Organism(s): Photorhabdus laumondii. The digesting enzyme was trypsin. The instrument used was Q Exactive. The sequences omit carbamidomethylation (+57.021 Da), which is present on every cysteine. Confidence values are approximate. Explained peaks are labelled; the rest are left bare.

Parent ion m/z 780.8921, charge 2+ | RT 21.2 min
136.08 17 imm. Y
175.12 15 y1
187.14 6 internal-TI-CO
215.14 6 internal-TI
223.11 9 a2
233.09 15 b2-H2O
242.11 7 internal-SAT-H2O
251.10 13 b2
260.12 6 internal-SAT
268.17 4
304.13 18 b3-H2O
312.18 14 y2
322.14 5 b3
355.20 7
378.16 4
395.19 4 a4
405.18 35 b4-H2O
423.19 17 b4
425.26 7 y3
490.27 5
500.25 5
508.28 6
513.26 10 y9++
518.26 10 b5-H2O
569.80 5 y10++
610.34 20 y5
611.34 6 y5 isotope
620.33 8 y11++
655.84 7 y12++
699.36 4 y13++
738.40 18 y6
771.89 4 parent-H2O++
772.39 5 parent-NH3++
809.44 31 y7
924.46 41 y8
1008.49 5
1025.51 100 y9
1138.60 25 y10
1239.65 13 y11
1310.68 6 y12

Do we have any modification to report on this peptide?
Yes, modified as follows: deamidation on N7.

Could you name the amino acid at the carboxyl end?
Residue: arginine (R).

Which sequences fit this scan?
YSATITN(deam)AQGQIHR 99%

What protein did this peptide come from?
Small ribosomal subunit protein bS6 (rpsF, Q7MYU7), residues 25 to 38.

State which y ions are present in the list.
y1, y2, y3, y5, y6, y7, y8, y9, y10, y11, y12 and y13.

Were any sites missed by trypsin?
Missed cleavages: none.